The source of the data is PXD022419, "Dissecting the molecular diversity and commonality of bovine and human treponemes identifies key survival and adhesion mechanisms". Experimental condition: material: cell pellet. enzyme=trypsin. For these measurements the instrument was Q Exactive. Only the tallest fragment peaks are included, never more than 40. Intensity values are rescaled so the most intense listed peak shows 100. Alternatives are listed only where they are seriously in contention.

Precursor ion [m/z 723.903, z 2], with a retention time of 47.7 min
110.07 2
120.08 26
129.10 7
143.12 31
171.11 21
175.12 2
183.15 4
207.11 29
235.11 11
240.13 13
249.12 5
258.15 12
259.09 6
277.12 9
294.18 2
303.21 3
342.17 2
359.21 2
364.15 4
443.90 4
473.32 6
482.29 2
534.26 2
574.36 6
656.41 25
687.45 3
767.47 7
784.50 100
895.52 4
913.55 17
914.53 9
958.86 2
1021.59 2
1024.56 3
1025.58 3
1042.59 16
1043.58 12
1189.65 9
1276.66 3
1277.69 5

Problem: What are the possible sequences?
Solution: {"GLSFEEPLTAVRK": "99%"}

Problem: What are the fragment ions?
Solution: 303.21 (y2); 473.32 (y4); 574.36 (y5); 687.45 (y6); 784.50 (y7); 913.55 (y8); 1042.59 (y9); 1189.65 (y10); 171.11 (b2); 258.15 (b3); 534.26 (b5); 129.10 (y1-H2O); 767.47 (y7-NH3); 240.13 (b3-H2O); 143.12 (a2); 207.11 (int(SF-CO)); 235.11 (int(SF)); 249.12 (int(FE-CO)); 259.09 (int(EE)); 277.12 (int(FE)); 364.15 (int(SFE)); 120.08 (Imm-F)

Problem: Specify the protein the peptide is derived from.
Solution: 5'-nucleotidase, C-terminal domain protein (Modular protein) (FUT82_02800, A0A0B7GW18, Treponema phagedenis), residues 223 to 235.